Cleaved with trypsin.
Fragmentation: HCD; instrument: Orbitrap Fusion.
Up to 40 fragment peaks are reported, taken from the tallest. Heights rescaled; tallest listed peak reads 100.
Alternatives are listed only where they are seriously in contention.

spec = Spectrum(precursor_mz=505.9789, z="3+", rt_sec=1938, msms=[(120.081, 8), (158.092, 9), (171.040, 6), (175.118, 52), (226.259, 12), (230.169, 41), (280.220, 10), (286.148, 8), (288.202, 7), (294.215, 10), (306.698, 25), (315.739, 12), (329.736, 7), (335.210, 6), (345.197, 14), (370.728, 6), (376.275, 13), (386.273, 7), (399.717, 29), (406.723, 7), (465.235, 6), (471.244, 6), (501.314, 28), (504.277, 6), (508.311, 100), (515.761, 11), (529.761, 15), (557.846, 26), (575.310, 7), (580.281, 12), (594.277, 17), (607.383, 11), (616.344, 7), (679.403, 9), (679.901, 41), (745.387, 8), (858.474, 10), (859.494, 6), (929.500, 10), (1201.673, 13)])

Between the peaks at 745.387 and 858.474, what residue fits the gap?
The spacing comes out at 113.087. That corresponds to leucine or isoleucine (L/I), residue mass 113.084.

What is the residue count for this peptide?
The peptide has 9 residues.

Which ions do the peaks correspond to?
y1 +R at 175.118, y4 +VVQ at 501.314, y5 +D at 616.344, y6 +E at 745.387, y7 +L at 858.474, y8 +A at 929.500, b1++ +[TMT6plex]-K[TMT6plex] at 294.215, b2++ +A at 329.736, b3++ +L at 386.273, b5++ +ED at 508.311, b6++ +V at 557.846, b7++ +V at 607.383, y1-NH3 at 158.092, y2-NH3 at 286.148, tag ion at 230.169

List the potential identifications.
[TMT6plex]-K[TMT6plex]ALEDVVQR
Assignment confidence: 0.99

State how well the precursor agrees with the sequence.
Calculated m/z 505.9802 implies an error of -2.5 ppm.

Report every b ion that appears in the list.
b1, b2, b3, b5, b6 and b7.

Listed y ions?
y1, y4, y5, y6, y7 and y8.